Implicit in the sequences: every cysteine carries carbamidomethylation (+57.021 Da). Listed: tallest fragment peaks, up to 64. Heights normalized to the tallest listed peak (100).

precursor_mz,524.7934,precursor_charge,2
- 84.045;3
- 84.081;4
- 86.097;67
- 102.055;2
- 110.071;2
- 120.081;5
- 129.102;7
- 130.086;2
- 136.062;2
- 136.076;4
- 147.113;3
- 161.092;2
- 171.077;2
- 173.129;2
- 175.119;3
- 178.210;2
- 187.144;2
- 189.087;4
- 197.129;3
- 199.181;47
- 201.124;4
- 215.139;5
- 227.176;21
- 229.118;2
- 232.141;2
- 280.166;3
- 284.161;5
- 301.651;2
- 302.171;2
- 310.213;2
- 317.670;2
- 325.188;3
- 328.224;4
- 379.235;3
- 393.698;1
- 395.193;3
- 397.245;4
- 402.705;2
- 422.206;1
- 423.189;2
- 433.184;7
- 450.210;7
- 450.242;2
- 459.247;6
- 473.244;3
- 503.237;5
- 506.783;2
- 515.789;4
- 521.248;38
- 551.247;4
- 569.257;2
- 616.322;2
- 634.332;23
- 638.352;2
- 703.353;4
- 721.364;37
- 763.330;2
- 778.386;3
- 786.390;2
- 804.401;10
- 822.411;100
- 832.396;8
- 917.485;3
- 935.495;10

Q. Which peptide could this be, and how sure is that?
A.
#1 ITSLATM(+15.99)APK - high

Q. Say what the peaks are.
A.
m/z 84.081: Imm-K-NH3
m/z 86.097: Imm-L/I
m/z 129.102: y1-H2O
m/z 130.086: y1-NH3
m/z 147.113: y1
m/z 187.144: a2
m/z 197.129: b2-H2O
m/z 215.139: b2
m/z 284.161: b3-H2O
m/z 302.171: b3
m/z 317.670: y6++
m/z 397.245: b4-H2O
m/z 459.247: y9-H2O++
m/z 515.789: p-H2O++
m/z 616.322: y6-H2O
m/z 634.332: y6
m/z 917.485: y9-H2O
m/z 935.495: y9

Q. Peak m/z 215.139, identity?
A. Assignment for m/z 215.139: b2, i.e. the first 2 residues (IT), charge 1+.